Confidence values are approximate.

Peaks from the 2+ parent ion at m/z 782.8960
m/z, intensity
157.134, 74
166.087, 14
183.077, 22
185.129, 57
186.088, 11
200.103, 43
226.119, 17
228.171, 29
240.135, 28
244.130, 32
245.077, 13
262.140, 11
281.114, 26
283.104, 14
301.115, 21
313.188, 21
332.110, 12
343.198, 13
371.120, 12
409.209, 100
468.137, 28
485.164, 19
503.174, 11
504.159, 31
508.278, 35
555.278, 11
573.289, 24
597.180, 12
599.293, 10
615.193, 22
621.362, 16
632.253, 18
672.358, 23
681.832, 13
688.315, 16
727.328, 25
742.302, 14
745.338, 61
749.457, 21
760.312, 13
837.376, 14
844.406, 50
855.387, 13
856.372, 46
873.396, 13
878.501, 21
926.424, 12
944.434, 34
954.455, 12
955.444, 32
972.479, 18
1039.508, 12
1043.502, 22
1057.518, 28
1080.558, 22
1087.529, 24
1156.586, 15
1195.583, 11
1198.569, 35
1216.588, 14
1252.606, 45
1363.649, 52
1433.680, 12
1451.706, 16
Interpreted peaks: {"y1": 166.087, "y2": 281.114, "y3": 409.209, "y4": 508.278, "y5": 621.362, "y6": 749.457, "y7": 878.501, "y9": 1080.558, "y10": 1195.583, "y11": 1252.606, "y13": 1451.706, "b2": 185.129, "b3": 313.188, "b9": 944.434, "b10": 1057.518, "b11": 1156.586, "y12-NH3": 1363.649, "y12-H2O²⁺": 681.832, "b9-H2O": 926.424, "b10-H2O": 1039.508, "a2": 157.134, "internal QG": 186.088, "internal AQ": 200.103, "internal VK": 228.171, "internal KD": 244.130, "internal DE": 245.077, "internal QGD": 301.115, "internal SDE": 332.110, "internal VKD": 343.198}
Assignment: IAQGDSDEKIVKDF - almost certain, 99%
Modified residues: none | Molecular formula: C68H109N17O25 | Calculated monoisotopic mass: 1563.7781 Da | Bond coverage: 12 of 13 | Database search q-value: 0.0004 | Protein: Mitochondrial Ribosomal Protein, Small (mrps-22, Q9U3Q0) | Protein positions: 289-302 | Taxon: Caenorhabditis elegans | Residues whose order the peaks leave open: S6-D7

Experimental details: Taxonomy: Caenorhabditis elegans. Conditions of this sample: strain: syp-4::ha(ie29); gfp::cosa-1(meIs8); genotype: HA-tagged SYP-4, GFP-tagged COSA-1; material: meiotic nuclei from germline; time: young adult (48 hours after L1); medium: peptone-enriched nematode growth medium with E. coli OP50; treatment: bait: anti-HA antibody (SYP-4::HA); extract: anti-HA immunoprecipitation, in-gel digestion. The proteins were cleaved with chymotrypsin.